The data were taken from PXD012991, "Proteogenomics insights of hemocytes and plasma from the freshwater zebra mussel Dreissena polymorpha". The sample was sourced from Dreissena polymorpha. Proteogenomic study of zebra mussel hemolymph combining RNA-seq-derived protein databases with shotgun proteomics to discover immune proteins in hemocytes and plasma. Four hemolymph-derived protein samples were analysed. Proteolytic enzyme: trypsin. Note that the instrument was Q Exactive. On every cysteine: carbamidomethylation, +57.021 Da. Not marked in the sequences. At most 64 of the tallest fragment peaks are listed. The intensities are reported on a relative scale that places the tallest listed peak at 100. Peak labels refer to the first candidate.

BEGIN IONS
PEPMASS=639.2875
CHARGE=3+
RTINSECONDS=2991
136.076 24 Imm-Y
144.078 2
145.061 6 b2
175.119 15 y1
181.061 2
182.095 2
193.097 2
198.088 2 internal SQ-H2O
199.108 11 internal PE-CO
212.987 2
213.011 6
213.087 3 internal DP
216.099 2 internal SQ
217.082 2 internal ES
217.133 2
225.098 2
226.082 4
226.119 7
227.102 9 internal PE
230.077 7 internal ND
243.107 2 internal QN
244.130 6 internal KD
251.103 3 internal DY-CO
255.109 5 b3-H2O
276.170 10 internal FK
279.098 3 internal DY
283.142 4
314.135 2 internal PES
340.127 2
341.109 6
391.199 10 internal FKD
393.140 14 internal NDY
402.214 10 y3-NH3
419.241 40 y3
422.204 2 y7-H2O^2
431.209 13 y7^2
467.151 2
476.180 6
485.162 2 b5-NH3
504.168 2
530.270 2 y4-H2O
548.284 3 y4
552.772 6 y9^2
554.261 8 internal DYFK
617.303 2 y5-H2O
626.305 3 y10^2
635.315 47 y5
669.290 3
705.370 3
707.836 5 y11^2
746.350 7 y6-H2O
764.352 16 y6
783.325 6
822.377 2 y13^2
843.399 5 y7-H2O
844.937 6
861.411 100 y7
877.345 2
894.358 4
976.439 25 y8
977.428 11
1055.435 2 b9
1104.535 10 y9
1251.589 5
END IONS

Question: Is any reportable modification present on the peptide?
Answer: No modifications to list.

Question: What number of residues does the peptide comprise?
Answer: Residues: 16.

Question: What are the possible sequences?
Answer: GSQNDYFKDPESEPFR (99%)

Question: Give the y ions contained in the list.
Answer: y1, y3, y4, y5, y6, y7, y8, y9, y10, y11 and y13.